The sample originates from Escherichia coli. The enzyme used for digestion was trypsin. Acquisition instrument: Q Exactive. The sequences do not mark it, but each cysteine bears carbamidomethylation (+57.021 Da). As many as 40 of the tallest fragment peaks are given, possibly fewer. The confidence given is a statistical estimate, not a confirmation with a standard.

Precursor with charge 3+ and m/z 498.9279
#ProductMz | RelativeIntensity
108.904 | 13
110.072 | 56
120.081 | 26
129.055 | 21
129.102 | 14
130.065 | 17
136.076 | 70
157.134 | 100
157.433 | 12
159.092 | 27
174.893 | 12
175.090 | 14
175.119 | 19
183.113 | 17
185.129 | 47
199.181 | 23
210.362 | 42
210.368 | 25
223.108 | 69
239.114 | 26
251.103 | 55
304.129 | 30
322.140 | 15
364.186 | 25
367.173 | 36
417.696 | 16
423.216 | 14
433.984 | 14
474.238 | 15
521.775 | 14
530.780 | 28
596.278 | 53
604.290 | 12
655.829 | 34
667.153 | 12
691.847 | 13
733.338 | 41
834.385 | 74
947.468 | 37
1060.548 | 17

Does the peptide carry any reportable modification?
No, none to report.

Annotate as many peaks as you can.
Imm-H 110.072
Imm-Y 136.076
a2 157.134
y1 175.119
b2 185.129
int(SY-CO) 223.108
int(TH) 239.114
int(SY) 251.103
int(ASY-H2O) 304.129
int(ASY) 322.140
int(SYL) 364.186
y6++ 367.173
y7++ 417.696
y8++ 474.238
y9-H2O++ 521.775
y9++ 530.780
y5 596.278
y11++ 655.829
y6 733.338
y7 834.385
y8 947.468
y9 1060.548

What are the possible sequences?
LASYLITHSGNYR (confidence 99%)

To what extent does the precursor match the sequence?
Theoretical m/z 498.9282; mass error -0.5 ppm.

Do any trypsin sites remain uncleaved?
No missed cleavages.

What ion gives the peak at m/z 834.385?
m/z 834.385 is due to y7, that is, the last 7 residues (THSGNYR), charge 1+.

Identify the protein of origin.
CsgBAC operon transcriptional regulatory protein (csgD, P52106), residues 135 to 147.